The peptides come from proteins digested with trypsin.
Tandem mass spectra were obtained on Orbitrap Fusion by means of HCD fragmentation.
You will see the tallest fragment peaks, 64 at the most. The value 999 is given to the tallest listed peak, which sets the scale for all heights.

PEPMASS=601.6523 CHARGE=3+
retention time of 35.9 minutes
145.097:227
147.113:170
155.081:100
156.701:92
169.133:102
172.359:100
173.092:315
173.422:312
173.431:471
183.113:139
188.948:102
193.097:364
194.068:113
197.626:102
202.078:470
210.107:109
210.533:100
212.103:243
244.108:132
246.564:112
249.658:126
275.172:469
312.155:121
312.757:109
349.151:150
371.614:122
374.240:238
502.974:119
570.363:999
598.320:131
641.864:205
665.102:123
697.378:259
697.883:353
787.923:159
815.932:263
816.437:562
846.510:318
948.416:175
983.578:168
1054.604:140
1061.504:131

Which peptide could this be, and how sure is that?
{"ATGYQLDAHYIPVVGAK": "very high"}

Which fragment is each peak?
| m/z | ion |
|---|---|
| 145.097 | a_2 |
| 147.113 | y_1 |
| 155.081 | b_2-H2O |
| 173.092 | b_2 |
| 212.103 | b_3-H2O |
| 275.172 | y_3 |
| 349.151 | int. GYQ |
| 374.240 | y_4 |
| 570.363 | y_6 |
| 641.864 | y_12++ |
| 697.378 | y_13-NH3++ |
| 697.883 | y_13-NH3++ 13C |
| 815.932 | y_15++ |
| 846.510 | y_8 |
| 1054.604 | y_10 |

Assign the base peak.
That's y_6 at m/z 570.363, in other words the last 6 residues (PVVGAK), charge 1+.

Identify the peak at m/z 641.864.
m/z 641.864 is assigned as y_12++, that is, the last 12 residues (LDAHYIPVVGAK), charge 2+.

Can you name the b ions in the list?
b2.